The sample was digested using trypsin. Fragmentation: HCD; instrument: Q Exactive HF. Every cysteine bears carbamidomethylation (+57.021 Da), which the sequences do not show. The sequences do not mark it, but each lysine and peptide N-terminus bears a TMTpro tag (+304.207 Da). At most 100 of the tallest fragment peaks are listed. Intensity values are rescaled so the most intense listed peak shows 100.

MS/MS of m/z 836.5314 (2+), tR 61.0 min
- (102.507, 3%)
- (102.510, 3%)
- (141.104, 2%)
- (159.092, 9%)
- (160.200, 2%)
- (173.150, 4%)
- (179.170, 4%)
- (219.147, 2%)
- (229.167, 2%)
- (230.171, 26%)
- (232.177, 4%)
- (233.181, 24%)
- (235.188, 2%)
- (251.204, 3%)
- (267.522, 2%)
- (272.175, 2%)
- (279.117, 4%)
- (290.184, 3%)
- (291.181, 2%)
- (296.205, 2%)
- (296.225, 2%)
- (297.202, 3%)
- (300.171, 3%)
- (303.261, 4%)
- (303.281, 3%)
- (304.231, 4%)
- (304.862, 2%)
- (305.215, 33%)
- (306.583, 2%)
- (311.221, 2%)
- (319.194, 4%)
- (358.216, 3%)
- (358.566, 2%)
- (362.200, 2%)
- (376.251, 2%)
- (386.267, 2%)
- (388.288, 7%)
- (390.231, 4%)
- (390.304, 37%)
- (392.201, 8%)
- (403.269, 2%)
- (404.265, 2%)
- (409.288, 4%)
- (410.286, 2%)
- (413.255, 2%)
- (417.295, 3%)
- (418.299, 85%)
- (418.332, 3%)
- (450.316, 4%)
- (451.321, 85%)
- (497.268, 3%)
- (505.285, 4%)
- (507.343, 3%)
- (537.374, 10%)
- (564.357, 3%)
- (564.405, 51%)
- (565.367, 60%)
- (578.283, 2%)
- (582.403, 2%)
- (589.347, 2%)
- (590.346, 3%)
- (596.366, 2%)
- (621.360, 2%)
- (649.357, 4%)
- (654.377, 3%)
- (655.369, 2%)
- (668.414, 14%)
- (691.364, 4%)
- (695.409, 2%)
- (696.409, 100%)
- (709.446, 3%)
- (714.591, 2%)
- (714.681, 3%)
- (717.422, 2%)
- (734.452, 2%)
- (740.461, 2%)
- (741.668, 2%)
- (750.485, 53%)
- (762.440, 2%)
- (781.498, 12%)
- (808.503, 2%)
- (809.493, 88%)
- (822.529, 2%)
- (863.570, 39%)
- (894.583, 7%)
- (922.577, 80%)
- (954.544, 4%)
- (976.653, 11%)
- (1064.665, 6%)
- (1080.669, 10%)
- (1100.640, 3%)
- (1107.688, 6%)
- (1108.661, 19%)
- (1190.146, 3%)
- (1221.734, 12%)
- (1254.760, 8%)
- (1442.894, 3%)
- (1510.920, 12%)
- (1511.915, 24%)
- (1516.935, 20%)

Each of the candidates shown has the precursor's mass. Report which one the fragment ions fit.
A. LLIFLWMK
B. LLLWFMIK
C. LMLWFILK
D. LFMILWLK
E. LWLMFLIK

Answer: D

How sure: 99%
Explained peaks: 159.092 = imm W; 272.175 = LW-28 internal; 279.117 = FM internal; 300.171 = LW internal; 305.215 = cleaved tag; 358.216 = MIL internal; 390.304 = a1; 392.201 = FMI internal; 413.255 = ILW internal; 418.299 = b1; 451.321 = y1; 505.285 = FMIL internal; 537.374 = a2; 564.405 = y2; 565.367 = b2; 668.414 = a3; 696.409 = b3; 750.485 = y3; 781.498 = a4; 809.493 = b4; 863.570 = y4; 894.583 = a5; 922.577 = b5; 976.653 = y5; 1080.669 = a6; 1107.688 = y6; 1108.661 = b6; 1221.734 = b7; 1254.760 = y7